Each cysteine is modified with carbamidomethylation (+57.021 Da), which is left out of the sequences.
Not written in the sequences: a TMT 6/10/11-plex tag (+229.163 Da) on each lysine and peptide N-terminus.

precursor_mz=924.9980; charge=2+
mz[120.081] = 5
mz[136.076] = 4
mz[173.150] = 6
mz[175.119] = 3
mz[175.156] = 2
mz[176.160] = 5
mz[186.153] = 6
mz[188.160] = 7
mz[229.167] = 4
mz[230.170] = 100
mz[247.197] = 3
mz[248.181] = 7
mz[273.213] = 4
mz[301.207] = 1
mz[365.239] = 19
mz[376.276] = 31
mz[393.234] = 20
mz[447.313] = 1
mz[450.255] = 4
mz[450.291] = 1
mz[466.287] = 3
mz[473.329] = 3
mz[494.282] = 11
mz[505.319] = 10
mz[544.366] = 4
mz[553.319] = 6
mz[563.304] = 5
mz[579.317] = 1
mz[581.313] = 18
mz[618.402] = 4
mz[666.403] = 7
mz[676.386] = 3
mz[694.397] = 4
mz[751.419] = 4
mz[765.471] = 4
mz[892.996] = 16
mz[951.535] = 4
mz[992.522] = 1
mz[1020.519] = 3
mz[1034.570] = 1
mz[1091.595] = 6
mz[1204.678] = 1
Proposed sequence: YTSIGM(ox)GEFIEK - secure
Mods: oxidation on M6; Monoisotopic mass: 1847.9745 Da; Matched intensity: 81%; Backbone bonds with an ion: 10 of 11; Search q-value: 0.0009; Protein's organism: Emiliania huxleyi; Order not fixed by the main ion series: G7-E8
Assignments: {"230.17": "cleaved tag", "376.28": "y1", "393.23": "b1", "365.24": "a1", "581.31": "b3", "893.00": "p-CH4SO^2", "494.28": "b2", "505.32": "y2", "666.40": "a4", "553.32": "a3", "1091.60": "y8-CH4SO", "563.30": "b3-H2O", "120.08": "imm(F)", "751.42": "b5", "765.47": "y4", "618.40": "y3", "136.08": "imm(Y)", "694.40": "b4", "951.54": "y6", "466.29": "a2", "1020.52": "b8-CH4SO", "676.39": "b4-H2O", "1034.57": "y7-CH4SO", "1204.68": "y9-CH4SO"}

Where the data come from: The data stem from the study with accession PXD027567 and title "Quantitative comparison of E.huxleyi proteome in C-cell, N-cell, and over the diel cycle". The material is from Emiliania huxleyi. Proteins were cut into peptides with trypsin. Acquired on Q Exactive HF with HCD.